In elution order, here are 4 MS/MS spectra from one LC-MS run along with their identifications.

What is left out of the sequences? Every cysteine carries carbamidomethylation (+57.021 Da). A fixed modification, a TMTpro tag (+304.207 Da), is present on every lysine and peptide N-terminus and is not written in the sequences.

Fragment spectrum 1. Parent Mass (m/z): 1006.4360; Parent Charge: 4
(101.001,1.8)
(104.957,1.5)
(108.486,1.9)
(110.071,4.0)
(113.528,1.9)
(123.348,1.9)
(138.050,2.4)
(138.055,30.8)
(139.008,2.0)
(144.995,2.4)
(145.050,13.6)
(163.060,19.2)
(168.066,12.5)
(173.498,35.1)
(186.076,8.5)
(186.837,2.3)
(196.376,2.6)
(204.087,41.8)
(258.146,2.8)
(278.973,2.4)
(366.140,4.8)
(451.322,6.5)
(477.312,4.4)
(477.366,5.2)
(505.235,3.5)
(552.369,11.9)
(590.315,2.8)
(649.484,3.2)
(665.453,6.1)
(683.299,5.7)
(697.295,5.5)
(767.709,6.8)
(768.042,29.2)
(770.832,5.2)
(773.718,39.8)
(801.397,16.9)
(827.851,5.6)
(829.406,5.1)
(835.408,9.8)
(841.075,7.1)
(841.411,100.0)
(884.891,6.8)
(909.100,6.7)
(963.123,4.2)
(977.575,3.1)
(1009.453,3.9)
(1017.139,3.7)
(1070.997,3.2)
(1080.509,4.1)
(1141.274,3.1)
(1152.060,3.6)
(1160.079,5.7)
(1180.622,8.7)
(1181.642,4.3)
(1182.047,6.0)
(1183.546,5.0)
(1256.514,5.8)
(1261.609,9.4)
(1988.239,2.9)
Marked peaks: y1 +K (451.322), y2 +T (552.369), y3 +L (665.453), b6 (1009.453), b8 +CS (1256.514), b9++ +H (697.295), b10++ +F (770.832), b11++ +N (827.851), ox HexNAc fragment (138.055), ox HexNAc-2H2O (168.066), ox HexNAc-H2O (186.076), ox HexNAc (204.087), ox HexHexNAc (366.140), Y0+++ (773.718), Y1+++ (841.411), Y2+++ (909.100), Y3+++ (963.123), Y4+++ (1017.139), Y0++ (1160.079), Y1++ (1261.609), imm(H) (110.071)
Sequences that fit:
  DTCAQECSHFN[+1702.5813]LTK with an M+1 precursor, 90%

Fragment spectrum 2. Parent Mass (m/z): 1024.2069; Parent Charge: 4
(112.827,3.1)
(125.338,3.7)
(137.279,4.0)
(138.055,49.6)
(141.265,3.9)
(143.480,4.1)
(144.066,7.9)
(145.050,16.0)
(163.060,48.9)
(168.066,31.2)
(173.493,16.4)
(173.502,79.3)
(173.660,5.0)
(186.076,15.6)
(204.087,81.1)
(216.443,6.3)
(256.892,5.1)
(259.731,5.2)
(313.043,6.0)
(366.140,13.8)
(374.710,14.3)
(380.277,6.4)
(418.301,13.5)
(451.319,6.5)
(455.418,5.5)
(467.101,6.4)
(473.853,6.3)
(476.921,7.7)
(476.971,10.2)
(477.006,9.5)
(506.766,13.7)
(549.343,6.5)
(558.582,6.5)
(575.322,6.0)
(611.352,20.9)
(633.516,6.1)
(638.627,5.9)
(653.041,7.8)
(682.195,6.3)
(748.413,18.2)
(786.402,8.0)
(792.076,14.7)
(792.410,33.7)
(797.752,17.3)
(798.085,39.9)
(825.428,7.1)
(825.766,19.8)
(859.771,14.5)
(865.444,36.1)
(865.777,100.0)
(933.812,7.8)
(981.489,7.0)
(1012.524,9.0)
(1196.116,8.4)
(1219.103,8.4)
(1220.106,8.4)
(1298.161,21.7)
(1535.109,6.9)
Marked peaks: y1 +K (451.319), y2 +C (611.352), y3 +H (748.413), y3++ (374.710), y5 +TY (1012.524), y5++ (506.766), b1 +L (418.301), b2 +M (549.343), ox HexNAc fragment (138.055), ox HexNAc fragment (144.066), ox HexNAc-2H2O (168.066), ox HexNAc-H2O (186.076), ox HexNAc (204.087), ox HexHexNAc (366.140), Y0+++ (797.752), Y1+++ (865.444), Y0++ (1196.116), Y0+++ 13C (798.085), Y1+++ 13C (865.777)
Sequences that fit:
  LMSTEASQN[+1702.5813]ITYHCK, 90%

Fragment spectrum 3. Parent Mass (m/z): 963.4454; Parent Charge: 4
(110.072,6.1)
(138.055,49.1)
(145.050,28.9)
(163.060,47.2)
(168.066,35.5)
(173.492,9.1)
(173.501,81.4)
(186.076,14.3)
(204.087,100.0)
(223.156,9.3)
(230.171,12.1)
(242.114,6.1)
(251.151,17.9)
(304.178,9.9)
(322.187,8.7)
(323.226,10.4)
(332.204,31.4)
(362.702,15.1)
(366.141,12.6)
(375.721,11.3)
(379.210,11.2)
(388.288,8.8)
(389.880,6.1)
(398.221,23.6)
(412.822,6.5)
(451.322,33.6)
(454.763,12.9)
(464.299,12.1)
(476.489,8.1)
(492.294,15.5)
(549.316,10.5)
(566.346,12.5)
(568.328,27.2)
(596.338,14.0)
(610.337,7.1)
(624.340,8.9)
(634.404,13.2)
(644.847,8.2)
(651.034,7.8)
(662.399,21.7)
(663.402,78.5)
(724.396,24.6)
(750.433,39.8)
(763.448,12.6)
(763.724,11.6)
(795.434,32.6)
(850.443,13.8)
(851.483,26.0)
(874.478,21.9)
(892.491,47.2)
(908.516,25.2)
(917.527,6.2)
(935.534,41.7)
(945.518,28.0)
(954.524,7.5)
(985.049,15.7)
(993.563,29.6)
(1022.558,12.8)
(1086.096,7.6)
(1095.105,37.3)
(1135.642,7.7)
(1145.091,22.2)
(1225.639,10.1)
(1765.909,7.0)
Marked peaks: y1 +K (451.322), y2 +D (566.346), y3 +P (663.402), y3++ (332.204), y4 +S (750.433), y4++ (375.721), y5 +T (851.483), b3 +GAY (596.338), b4 +Q (724.396), b5 +A (795.434), b6 +L (908.516), b7 +N (1022.558), b8 +L (1135.642), ox HexNAc fragment (138.055), ox HexNAc-2H2O (168.066), ox HexNAc-H2O (186.076), ox HexNAc (204.087), ox HexHexNAc (366.141), Y0++ (993.563), Y1++ (1095.105)
Sequences that fit:
  GAYQALN[+1864.6342]LTSPDK, 90%

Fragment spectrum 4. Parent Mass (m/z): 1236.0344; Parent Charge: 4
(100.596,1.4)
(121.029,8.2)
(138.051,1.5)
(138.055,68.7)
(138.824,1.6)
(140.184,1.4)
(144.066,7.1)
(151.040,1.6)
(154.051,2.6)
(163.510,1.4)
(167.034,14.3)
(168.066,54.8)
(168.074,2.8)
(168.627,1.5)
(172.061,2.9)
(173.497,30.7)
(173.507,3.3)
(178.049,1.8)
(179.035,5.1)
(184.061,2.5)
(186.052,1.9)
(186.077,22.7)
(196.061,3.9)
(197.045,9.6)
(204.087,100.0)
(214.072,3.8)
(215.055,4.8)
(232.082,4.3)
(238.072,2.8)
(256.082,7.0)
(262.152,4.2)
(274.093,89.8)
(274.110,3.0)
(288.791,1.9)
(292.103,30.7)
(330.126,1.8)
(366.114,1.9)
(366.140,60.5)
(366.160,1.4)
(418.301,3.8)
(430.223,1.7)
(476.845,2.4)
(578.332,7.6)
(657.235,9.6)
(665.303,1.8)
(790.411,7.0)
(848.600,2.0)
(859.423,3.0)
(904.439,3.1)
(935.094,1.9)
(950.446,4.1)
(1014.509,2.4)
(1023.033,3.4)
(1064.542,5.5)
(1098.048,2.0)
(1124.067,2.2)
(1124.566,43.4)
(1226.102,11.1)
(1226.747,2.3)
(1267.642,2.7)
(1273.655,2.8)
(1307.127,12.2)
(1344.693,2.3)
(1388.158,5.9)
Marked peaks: y2 +SR (262.152), b1 +L (418.301), b2 +C (578.332), b4 +PD (790.411), b5 +C (950.446), b8 +PLL (1273.655), b9 +A (1344.693), ox HexNAc fragment (138.055), ox HexNAc fragment (144.066), ox HexNAc-2H2O (168.066), ox HexNAc-H2O (186.077), ox HexNAc (204.087), ox NeuAc-H2O (274.093), ox NeuAc (292.103), ox HexHexNAc (366.140), ox HexHexNAcNeuAc (657.235), Y0++ (1023.033), Y1++ (1124.566), Y2++ (1226.102), Y3++ (1307.127), Y4++ (1388.158)
Sequences that fit:
  LCPDCPLLAPLNDSR, glycosylated (about 2895 Da of glycan, composition uncertain), taking the precursor as the M+1 isotope peak, 90%

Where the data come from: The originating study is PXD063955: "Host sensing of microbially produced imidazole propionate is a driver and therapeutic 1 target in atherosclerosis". Sampled organism(s): Mus musculus. The study tests whether the microbial metabolite imidazole propionate (ImP) drives atherosclerosis through the imidazoline-1 receptor in myeloid cells. Mouse bone marrow-derived macrophages and embryonic fibroblasts were treated in vitro with or without ImP (10 µM), with or without the receptor antagonist AGN192403, for 3 h, then analysed by proteomics and phosphoproteomics. Digested with trypsin. The instrument was Orbitrap Fusion, and the fragmentation method was HCD.